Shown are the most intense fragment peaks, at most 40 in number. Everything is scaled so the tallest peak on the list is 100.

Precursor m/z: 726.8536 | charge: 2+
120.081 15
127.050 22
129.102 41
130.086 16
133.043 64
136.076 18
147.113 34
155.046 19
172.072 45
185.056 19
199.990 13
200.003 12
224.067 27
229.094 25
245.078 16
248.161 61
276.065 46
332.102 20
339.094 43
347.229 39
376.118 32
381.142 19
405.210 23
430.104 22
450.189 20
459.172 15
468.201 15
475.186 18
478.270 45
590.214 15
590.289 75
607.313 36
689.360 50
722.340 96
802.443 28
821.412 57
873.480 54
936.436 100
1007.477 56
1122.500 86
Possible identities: {"EGETYALVGQSGGGK": "very likely"}
Molecular formula: C61H97N17O24; Bonds covered: 6 of 14; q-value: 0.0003; Source protein: ABC transporter ATP-binding protein (FUT82_14270, A0A0B7GV16); Measured neutral mass: 1451.693 Da; Residues the ladder does not order: E1-Y5, G9-Q10, S11-G14
Matched peaks:
y7+: 590.29
y10+: 873.48
y8+: 689.36
GGG internal: 172.07
y1-H2O+: 129.10
y1+: 147.11
y9+: 802.44
y5+: 405.21
immonium Y: 136.08
y1-NH3+: 130.09

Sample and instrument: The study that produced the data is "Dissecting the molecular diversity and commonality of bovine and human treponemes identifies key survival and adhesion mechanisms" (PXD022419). Sample conditions: organism: Treponema phagedenis; material: cell pellet. Protein digestion was performed with trypsin. For these measurements the instrument was Q Exactive.